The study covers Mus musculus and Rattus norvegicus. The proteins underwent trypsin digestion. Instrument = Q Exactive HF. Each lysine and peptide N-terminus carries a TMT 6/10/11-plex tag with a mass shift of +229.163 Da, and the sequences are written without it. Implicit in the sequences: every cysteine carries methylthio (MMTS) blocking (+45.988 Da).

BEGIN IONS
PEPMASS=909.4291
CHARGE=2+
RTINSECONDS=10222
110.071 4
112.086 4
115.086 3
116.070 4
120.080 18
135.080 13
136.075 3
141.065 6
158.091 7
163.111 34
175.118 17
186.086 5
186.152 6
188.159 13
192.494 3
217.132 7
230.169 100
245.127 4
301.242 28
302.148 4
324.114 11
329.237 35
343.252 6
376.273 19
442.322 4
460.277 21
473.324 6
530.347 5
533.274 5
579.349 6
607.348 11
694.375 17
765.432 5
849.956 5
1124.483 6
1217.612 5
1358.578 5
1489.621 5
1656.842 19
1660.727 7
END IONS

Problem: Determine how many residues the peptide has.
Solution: Residue count: 13.

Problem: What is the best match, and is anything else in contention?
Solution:
1. VMFSPFGQIEECR 99%

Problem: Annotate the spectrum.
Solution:
ion	m/z
y1	175.118
y2	324.114
y9	1124.483
y11	1358.578
y12	1489.621
b1	329.237
b2	460.277
b3	607.348
b4	694.375
y1-NH3	158.091
a1	301.242
a3	579.349
int. PFG	302.148
Imm-R-NH3	112.086
Imm-F	120.080
tag ion	230.169

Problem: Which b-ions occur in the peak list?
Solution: b1, b2, b3 and b4.

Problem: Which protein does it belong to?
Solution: CUGBP Elav-like family member 2 (Celf2, Q9Z0H4, Mus musculus), residues 150 to 162; it is shared, with other genes numbering 1.

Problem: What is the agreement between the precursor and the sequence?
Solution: The m/z calculates to 909.4329, so the error is -4.2 ppm.